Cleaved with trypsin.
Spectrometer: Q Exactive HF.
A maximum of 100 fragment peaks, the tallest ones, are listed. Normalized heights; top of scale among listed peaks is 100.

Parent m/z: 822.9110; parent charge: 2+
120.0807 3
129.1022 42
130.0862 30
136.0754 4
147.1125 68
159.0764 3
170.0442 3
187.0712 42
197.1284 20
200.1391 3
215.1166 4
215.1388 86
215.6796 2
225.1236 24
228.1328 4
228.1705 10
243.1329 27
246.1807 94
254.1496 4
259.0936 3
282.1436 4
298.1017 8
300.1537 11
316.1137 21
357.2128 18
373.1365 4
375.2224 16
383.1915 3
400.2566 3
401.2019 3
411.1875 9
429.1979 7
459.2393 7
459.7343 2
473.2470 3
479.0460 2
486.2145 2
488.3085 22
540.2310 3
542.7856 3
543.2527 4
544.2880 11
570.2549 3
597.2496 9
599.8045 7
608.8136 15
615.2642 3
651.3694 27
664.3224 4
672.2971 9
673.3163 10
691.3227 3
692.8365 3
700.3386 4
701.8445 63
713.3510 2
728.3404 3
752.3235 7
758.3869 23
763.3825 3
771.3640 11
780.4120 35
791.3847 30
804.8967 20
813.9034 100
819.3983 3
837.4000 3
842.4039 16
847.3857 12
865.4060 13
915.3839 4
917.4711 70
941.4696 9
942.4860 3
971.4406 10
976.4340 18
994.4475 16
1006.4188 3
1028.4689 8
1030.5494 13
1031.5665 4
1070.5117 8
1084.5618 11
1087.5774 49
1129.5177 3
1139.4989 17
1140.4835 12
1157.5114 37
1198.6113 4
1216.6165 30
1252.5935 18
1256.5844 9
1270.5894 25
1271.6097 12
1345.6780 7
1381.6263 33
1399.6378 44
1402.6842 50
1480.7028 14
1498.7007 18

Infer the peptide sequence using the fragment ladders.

The precursor's neutral mass is 1643.807 Da, given m/z 822.9110 and charge 2+.

y ladder, starting at 19.018 for water plus a proton, read from the C-terminus:
y1 147.1125: +128.0947 = K
y2 246.1807: +99.0682 = V
y3 375.2224: +129.0417 = E
y4 488.3085: +113.0861 = L/I
y5 651.3694: +163.0609 = Y
y6 780.4120: +129.0426 = E
y7 917.4711: +137.0591 = H
y8 1030.5494: +113.0783 = L/I
y9 1087.5774: +57.0280 = G
y10 1216.6165: +129.0391 = E
y(n) 1402.6842: +186.0677 = a mass that would fit W, or A + D, or E + G
From the end of the y ladder to the whole peptide (MH+): 242.13 = a mass that would fit E + L/I, or K + N

b ions read from the N-terminal end; the starting point is a proton (1.007):
b2 243.1329: +242.1256 = a mass that would fit E + L/I, or K + N
b3 300.1537: +57.0208 = G
b4 429.1979: +129.0442 = E
b(n) 615.2642: +186.0663 = a mass that would fit W, or A + D, or E + G
b(n) 728.3404: +113.0762 = L/I
b(n) 865.4060: +137.0656 = H
b(n) 994.4475: +129.0415 = E
b(n) 1157.5114: +163.0639 = Y
b(n) 1270.5894: +113.0780 = L/I
b(n) 1399.6378: +129.0484 = E
b(n) 1498.7007: +99.0629 = V
Last b -> MH+ - H2O (whole peptide): 128.10 = K

That gives [242.1256]GEEGLHEYLEVK; these steps do not settle the rest. Each L may be isoleucine.

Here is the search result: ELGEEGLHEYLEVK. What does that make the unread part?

EL accounts for the 242.1256 gap (calc. 242.127).
Its calculated mass is 1643.804 Da, and the precursor gives 1643.807.

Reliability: firm, 99%
Annotation: p-H2O 2+ at 813.9034, y2 at 246.1807, a2 at 215.1388, y7 at 917.4711, y1 at 147.1125, y12 2+ at 701.8445, y12 at 1402.6842, y9 at 1087.5774, b12 at 1399.6378, y1-H2O at 129.1022, GE internal at 187.0712, b10 at 1157.5114, y6 at 780.4120, b12-H2O at 1381.6263, y10 at 1216.6165, y1-NH3 at 130.0862, b2 at 243.1329, y5 at 651.3694, b11 at 1270.5894, b2-H2O at 225.1236, y13 2+ at 758.3869, y4 at 488.3085, GEE internal at 316.1137, b13 at 1498.7007, b11-H2O at 1252.5935, y3-H2O at 357.2128, b9-H2O at 976.4340, b10-H2O at 1139.4989, y3 at 375.2224, b9 at 994.4475, y10 2+ at 608.8136, b13-H2O at 1480.7028, b8 at 865.4060, y8 at 1030.5494, b8-H2O at 847.3857, b3 at 300.1537, y9 2+ at 544.2880, y2-H2O at 228.1705, b6-H2O at 597.2496, b4-H2O at 411.1875, GEE-H2O internal at 298.1017, y10-H2O 2+ at 599.8045, b4 at 429.1979, y7 2+ at 459.2393, y11-H2O 2+ at 664.3224, y10-H2O at 1198.6113, LHEY internal at 543.2527, b3-H2O at 282.1436, immonium Y at 136.0754, GEEG internal at 373.1365, b12-H2O 2+ at 691.3227, b6 at 615.2642, y12-H2O 2+ at 692.8365, a10 at 1129.5177, y6-NH3 at 763.3825, b7 at 728.3404, EE internal at 259.0936, b10-H2O 2+ at 570.2549, GE-CO internal at 159.0764, a4 at 401.2019, b5-H2O at 540.2310